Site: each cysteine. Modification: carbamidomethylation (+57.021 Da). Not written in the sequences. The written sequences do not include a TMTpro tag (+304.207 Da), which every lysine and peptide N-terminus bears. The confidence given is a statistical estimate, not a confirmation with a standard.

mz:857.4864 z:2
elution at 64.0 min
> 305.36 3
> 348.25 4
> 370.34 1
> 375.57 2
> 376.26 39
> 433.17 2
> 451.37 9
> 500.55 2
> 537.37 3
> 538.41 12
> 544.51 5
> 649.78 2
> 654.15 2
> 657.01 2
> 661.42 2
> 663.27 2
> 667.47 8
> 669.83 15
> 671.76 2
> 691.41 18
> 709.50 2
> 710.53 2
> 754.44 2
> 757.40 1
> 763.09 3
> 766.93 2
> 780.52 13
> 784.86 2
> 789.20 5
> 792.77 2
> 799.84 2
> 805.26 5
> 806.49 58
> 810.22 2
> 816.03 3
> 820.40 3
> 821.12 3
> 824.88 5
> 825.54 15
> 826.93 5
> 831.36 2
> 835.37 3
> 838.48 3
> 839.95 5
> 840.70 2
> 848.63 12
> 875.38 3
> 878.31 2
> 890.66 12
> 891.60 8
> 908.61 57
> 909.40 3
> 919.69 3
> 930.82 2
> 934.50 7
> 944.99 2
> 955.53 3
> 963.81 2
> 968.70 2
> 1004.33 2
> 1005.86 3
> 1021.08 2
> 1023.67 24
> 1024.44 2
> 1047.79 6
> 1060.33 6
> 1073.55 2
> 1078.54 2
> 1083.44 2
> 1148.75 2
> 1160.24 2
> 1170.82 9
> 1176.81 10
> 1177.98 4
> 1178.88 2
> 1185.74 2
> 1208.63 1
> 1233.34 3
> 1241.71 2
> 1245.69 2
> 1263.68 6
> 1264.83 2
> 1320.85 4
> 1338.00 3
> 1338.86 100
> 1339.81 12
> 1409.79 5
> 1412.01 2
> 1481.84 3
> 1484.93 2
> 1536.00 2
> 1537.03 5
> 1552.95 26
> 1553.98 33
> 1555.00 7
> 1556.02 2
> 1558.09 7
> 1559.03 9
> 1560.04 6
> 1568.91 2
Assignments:
a1	348.25
b1	376.26
y1	451.37
y2	538.41
b3	544.51
y3	667.47
y9++	669.83
b4	691.41
y4	780.52
b5	806.49
p-H2O++	848.63
y5-H2O	890.66
y5	908.61
b6	934.50
y6	1023.67
b7	1047.79
y7	1170.82
b8	1176.81
b8 iso1	1177.98
y8	1241.71
b9	1263.68
b9 iso1	1264.83
y9-H2O	1320.85
y9	1338.86
y9 iso1	1339.81
Top hit: APAFDQLESK, probability 0.99
Chemical formula: C65[13C]14H126N14[15N]4O23
Calculated monoisotopic mass: 1712.9594 Da
Precursor mass error: -0.7 ppm
Intensity explained: 62%
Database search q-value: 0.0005
Source protein: ATP synthase subunit beta (atpD, A0A5P2BWJ4)
Protein positions: 130-139
Order not shown by the fragments: none

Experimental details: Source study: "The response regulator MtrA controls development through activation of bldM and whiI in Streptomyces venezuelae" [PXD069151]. Origin (species): Streptomyces venezuelae. Recorded for this sample: strain: NRRL B-65442; material: mycelium from agar colonies; time: 5 days; mixed channels: wild type and mtrA deletion, each on MYM agar and R2YE agar; genome: NZ_CP018074.1. The proteins were cleaved with trypsin. Precursors were fragmented using CID; instrument: Orbitrap Eclipse. Fragment tolerance: 0.5 m/z.